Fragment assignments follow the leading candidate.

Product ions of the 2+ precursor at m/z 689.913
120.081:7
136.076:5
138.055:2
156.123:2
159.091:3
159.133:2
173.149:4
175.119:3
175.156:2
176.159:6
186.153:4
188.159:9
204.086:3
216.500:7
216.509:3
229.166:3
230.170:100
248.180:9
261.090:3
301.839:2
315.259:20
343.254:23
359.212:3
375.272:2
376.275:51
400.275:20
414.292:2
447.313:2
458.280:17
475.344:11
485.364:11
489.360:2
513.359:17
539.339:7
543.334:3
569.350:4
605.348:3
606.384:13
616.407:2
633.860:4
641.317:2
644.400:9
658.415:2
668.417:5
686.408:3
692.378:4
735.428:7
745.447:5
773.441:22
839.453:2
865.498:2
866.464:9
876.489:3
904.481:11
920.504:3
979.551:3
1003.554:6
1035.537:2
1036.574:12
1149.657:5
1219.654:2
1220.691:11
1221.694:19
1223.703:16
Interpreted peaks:
* 376.275 = y1
* 475.344 = y2
* 606.384 = y3
* 735.428 = y4
* 866.464 = y5
* 979.551 = y6
* 1036.574 = y7
* 343.254 = b1
* 400.275 = b2
* 513.359 = b3
* 644.400 = b4
* 773.441 = b5
* 904.481 = b6
* 1003.554 = b7
* 359.212 = y4-H2O^2+
* 315.259 = a1
* 485.364 = a3
* 616.407 = a4
* 745.447 = a5
* 876.489 = a6
* 261.090 = internal ME
* 230.170 = tag ion
Candidates, best first:
- (tmt)-LGLMEMVK(tmt) - 99%
PTMs: a TMT 6/10/11-plex tag on the N-terminus and a TMT 6/10/11-plex tag on K8; Matched intensity: 65%; Observed mass: 1377.811 Da; Residues the ladder does not order: none

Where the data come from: The origin of the sample is Haliotis discus hannai. Experimental condition: run type: fraction series; material: cerebral ganglion; time of day: 00:00 (group D) and 12:00 (group L) mixed in TMT set. Digest: trypsin. Spectra from LTQ FT, fragmentation method HCD.